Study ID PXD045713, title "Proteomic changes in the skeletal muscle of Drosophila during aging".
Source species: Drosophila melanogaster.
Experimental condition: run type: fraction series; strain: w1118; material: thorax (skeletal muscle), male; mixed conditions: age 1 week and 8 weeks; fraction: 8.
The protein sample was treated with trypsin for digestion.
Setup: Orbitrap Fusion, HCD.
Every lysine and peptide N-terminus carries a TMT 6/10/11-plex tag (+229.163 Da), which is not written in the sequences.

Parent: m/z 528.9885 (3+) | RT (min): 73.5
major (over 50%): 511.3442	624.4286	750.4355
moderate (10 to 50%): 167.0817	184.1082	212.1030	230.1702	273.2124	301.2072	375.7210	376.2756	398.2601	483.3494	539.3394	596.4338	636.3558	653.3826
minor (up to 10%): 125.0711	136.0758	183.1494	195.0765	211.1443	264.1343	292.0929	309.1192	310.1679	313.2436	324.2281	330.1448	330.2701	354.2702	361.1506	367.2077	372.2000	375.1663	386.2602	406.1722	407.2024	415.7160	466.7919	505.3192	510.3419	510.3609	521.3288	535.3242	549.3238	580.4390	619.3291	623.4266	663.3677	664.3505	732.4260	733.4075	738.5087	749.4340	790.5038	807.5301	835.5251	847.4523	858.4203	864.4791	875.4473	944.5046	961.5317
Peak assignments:
376.2756 y1 +K
539.3394 y2 +Y
653.3826 y3 +N
750.4355 y4 +P
375.7210 y4^2+
864.4791 y5 +N
961.5317 y6 +P
301.2072 b1 +A
398.2601 b2 +P
511.3442 b3 +L
624.4286 b4 +I
835.5251 b6 +PN
521.3288 y2-H2O
636.3558 y3-NH3
732.4260 y4-H2O
733.4075 y4-NH3
367.2077 y4-NH3^2+
847.4523 y5-NH3
944.5046 y6-NH3
273.2124 a1
483.3494 a3
596.4338 a4
807.5301 a6
183.1494 int(PL-CO)
184.1082 int(PN-CO)
211.1443 int(PL)
212.1030 int(PN)
324.2281 int(PLI)
375.1663 int(PNY)
535.3242 int(PLIPN)
136.0758 imm. Y
230.1702 intact tag
Proposed sequence: APLIPNPNYK
Assignment confidence: 99%
Molecular formula: C69[13C]8H123N15[15N]2O18; Calculated mass: 1583.9441 Da; Precursor error: -0.3 ppm; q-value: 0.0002; Neutral mass: 1583.944 Da; Order taken from the database: none